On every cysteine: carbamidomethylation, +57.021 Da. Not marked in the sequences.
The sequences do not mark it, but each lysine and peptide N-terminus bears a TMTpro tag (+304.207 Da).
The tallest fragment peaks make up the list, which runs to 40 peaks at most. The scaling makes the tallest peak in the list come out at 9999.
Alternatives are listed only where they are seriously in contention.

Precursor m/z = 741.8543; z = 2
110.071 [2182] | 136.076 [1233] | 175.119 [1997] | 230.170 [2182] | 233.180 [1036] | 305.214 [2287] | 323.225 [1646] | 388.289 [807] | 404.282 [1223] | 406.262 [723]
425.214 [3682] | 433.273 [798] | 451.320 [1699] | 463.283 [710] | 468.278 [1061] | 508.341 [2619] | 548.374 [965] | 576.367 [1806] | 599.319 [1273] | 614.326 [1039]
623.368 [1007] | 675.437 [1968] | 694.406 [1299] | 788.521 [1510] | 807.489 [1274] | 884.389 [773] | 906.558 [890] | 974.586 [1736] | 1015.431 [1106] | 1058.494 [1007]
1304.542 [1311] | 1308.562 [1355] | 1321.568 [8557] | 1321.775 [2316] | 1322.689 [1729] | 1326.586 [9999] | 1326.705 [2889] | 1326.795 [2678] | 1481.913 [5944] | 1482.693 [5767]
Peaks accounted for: 175.12 y1 +R, 425.21 y3 +SY, 884.39 y7, 1015.43 y8 +M, 468.28 b1 +Y, 599.32 b2 +M, 1058.49 b6, 1482.69 precursor, 136.08 immonium Y, 305.21 cleaved tag
Call: YMWGTDSYR - high, 90%
Modifications: only the fixed ones; Calculated monoisotopic mass: 1481.6934 Da; Mass error: +0.4 ppm; Intensity explained: 23%; Source protein: Ubiquitin conjugation factor E4 A (Ube4a, Q6P7A2); Protein positions: 754-762; Taxon: Rattus norvegicus; Order not fixed by the main ion series: W3-D6, S7-Y8

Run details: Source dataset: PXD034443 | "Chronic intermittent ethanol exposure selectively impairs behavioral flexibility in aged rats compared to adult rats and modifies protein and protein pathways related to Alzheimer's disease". The sample material stems from Rattus norvegicus. Sample details: material: hippocampus; time: young adult (8 weeks old at start); tmt mix: ethanol gavage and water gavage rats; fraction: 8. For digestion, trypsin was used. Acquisition instrument: Q Exactive HF.